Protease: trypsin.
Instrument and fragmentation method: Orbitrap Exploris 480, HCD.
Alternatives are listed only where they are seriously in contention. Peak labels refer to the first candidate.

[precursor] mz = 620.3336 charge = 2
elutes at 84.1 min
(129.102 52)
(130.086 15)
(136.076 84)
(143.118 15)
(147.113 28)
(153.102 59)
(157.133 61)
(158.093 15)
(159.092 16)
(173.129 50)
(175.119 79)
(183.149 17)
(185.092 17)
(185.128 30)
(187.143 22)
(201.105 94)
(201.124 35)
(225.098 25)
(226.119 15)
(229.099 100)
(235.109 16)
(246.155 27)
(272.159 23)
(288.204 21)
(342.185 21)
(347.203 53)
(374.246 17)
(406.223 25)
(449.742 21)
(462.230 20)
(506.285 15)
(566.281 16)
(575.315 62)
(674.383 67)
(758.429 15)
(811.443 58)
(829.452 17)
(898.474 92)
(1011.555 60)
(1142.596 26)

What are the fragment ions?
175.12,y1
246.16,y2
347.20,y3
462.23,y4
575.32,y5
674.38,y6
811.44,y7
406.22,y7^2
898.47,y8
449.74,y8^2
1011.56,y9
506.29,y9^2
1142.60,y10
229.10,b2
342.19,b3
566.28,b5
158.09,y1-NH3
201.11,a2
173.13,internal LS-CO
201.12,internal LS
225.10,internal SH

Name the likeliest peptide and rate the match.
PMLSHVLDTAR
ID confidence: 90%
Runners-up: none

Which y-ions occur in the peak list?
y1, y2, y3, y4, y5, y6, y7, y8, y9 and y10.

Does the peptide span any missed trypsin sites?
No missed sites.

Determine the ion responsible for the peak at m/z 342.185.
The ion at m/z 342.185 is b3, corresponding to the first 3 residues (PML), charge 1+.

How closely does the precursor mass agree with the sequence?
The deviation from the calculated m/z of 620.3293 is +6.9 ppm.